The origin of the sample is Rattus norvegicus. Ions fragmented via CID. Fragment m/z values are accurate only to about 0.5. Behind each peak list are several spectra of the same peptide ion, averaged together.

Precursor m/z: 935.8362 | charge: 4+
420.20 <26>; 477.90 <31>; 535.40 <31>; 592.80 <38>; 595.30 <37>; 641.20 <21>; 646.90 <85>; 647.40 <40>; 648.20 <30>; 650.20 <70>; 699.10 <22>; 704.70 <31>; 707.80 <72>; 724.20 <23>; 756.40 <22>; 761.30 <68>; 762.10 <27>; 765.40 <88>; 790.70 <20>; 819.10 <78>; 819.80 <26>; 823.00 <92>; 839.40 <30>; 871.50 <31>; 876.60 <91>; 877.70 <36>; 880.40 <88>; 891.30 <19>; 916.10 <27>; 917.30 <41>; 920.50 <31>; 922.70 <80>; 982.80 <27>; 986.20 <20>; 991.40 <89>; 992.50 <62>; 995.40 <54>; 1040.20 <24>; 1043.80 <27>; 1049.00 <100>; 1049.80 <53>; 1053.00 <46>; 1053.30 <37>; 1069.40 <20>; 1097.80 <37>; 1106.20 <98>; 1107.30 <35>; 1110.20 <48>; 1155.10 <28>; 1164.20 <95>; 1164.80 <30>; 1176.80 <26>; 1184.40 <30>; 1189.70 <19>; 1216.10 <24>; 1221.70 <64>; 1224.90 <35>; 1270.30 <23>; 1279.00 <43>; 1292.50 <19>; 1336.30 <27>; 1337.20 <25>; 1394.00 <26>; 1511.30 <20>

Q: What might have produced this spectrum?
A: RGHEDEDDDDDDDDDDDDDNDGGSTENVHQAHR (near certain, 99%)

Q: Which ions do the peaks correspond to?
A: b7 2+ = 420.20, b8 2+ = 477.90, b9 2+ = 535.40, b10 2+ = 592.80, b5 = 595.30, b11 2+ = 650.20, b12 2+ = 707.80, b6 = 724.20, b13 2+ = 765.40, y15 2+ = 819.10, b14 2+ = 823.00, b7 = 839.40, y16 2+ = 876.60, b15 2+ = 880.40, b17-H2O 2+ = 986.20, y18 2+ = 991.40, b17 2+ = 995.40, y19 2+ = 1049.00, b18 2+ = 1053.00, b9 = 1069.40, b19 2+ = 1110.20, y21-H2O 2+ = 1155.10, y21 2+ = 1164.20, y31 3+ = 1176.80, b10 = 1184.40, b32 3+ or y32-H2O 3+ = 1189.70, b21-H2O 2+ = 1216.10, y22 2+ = 1221.70, b21 2+ = 1224.90, y23 2+ = 1279.00, y12 = 1292.50, y24 2+ = 1336.30, y25 2+ = 1394.00

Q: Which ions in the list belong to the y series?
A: y12, y15, y16, y18, y19, y21, y22, y23, y24, y25 and y31.

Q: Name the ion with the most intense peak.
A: m/z 1049.00, ion y19 2+, the last 19 residues (DDDDDNDGGSTENVHQAHR), charge 2+.

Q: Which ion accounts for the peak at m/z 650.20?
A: The peak at m/z 650.20 belongs to b11 2+, i.e. the first 11 residues (RGHEDEDDDDD), charge 2+.